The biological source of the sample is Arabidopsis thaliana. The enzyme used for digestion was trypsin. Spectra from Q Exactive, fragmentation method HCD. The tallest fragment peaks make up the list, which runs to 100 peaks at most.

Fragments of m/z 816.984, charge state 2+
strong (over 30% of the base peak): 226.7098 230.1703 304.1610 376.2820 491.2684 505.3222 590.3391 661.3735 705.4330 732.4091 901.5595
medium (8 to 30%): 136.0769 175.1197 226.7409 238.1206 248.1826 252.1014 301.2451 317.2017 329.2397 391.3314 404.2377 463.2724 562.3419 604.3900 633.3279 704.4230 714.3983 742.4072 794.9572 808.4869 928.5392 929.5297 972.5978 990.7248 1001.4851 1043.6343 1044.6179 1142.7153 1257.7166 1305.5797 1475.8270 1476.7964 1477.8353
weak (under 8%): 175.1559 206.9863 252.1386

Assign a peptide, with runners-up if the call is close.
#1 (tmt)-SSSVAAPVTVEK(tmt) | very likely, 90%

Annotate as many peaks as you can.
230.1703 whole tag
317.2017 b1+
376.2820 y1+
404.2377 b2+
463.2724 a3+
491.2684 b3+
505.3222 y2+
562.3419 a4+
590.3391 b4+
604.3900 y3+
661.3735 b5+
704.4230 a6+
705.4330 y4+
714.3983 b6-H2O+
732.4091 b6+
808.4869 precursor-NH3++
901.5595 y6+
928.5392 b8+
929.5297 b8+ 13C
972.5978 y7+
1043.6343 y8+
1142.7153 y9+
1257.7166 b11+

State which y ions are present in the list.
y1, y2, y3, y4, y6, y7, y8 and y9.

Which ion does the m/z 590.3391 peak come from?
mz=590.3391; ion=b4+; description=the first 4 residues (SSSV), charge 1+

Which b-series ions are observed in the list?
b1, b2, b3, b4, b5, b6, b8 and b11.

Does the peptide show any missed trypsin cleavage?
Missed cleavages: none.